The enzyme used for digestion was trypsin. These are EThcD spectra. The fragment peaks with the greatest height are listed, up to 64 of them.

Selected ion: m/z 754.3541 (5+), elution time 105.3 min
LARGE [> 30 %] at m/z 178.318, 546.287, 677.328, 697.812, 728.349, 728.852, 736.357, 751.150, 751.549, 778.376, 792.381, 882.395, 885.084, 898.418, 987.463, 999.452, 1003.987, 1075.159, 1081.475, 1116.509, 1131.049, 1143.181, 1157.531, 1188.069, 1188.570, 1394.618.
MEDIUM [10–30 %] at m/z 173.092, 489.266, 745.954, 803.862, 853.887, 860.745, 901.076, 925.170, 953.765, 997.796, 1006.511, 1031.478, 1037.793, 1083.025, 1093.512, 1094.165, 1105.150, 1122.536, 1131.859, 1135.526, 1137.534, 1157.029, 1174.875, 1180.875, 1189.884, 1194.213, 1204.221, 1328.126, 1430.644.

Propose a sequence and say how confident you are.
TAGELGMTNSHFMNPTGLPNPEHYSSAHDMAILAR [0.99]

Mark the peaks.
1157.531 is c22 2+, 1116.509 is c11, 987.463 is c19 2+, 728.852 is z13 2+ isotope, 898.418 is z16 2+, 728.349 is z13 2+, 546.287 is c6, 885.084 is z24 3+, 697.812 is c13 2+, 1188.570 is z22 2+ isotope, 1131.049 is z21 2+, 999.452 is c28 3+, 792.381 is z22 3+, 778.376 is c8, 736.357 is y13 2+, 1075.159 is z29 3+, 1394.618 is c13, 1188.069 is z22 2+, 1081.475 is c30 3+, 677.328 is c7, 882.395 is c17 2+, 997.796 is z27 3+, 1031.478 is z28 3+, 1131.859 is z31 3+, 853.887 is c16 2+, 1204.221 is c34 3+, 1174.875 is b33 3+, 1105.150 is c31 3+, 1094.165 is z30 3+, 1037.793 is c29 3+, 901.076 is c25 3+, 173.092 is b2, 953.765 is c27 3+, 489.266 is c5

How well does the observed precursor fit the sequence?
The m/z should be 754.3531 in theory, so the error is +1.3 ppm.

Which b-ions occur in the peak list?
b2 and b33.

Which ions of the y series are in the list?
y13.

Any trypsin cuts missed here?
Missed sites: 0.